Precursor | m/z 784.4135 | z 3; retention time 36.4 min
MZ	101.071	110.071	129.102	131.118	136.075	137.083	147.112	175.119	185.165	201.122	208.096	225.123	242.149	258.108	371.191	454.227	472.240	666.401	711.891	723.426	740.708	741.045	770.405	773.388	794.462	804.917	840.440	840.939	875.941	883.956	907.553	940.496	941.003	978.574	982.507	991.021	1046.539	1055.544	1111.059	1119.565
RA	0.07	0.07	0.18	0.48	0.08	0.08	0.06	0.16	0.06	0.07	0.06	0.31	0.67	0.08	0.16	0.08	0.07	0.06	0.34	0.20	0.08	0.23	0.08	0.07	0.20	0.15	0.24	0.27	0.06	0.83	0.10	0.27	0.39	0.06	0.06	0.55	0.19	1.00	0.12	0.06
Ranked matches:
- LQETLSAADRC[Carbamidomethyl]GAALAGHQLIR (prob. 99%)
PTMs: carbamidomethylation on C11 | Precursor error: +0.5 ppm | Cleavages seen: 14 of 21 | Protein: DNA-dependent protein kinase catalytic subunit (PRKDC, P78527) | Protein positions: 15-36 | Taxon: Homo sapiens | Precursor neutral mass: 2350.219 Da | Order taken from the database: A8-D9, R10-A13, H18-I21
Fragment assignments: {"175.119": "y1", "666.401": "y5", "723.426": "y6", "794.462": "y7", "907.553": "y8", "978.574": "y9", "711.891": "y13^2+", "804.917": "y15^2+", "840.440": "y16^2+", "883.956": "y17^2+", "940.496": "y18^2+", "991.021": "y19^2+", "1055.544": "y20^2+", "1119.565": "y21^2+", "242.149": "b2", "371.191": "b3", "472.240": "b4", "982.507": "y19-17^2+", "1046.539": "y20-18^2+", "1111.059": "y21-17^2+", "225.123": "b2-17", "454.227": "b4-18", "201.122": "int. LS", "258.108": "int. QE", "101.071": "immonium Q", "110.071": "immonium H", "840.939": "y16^2+ iso1", "941.003": "y18^2+ iso1"}

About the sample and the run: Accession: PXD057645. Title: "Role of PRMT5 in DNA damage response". Sample source (organism): Homo sapiens. Experimental condition: treatment: untreated. Proteins were proteolysed with trypsin. MS instrument: Orbitrap Exploris 240 | fragmentation: HCD.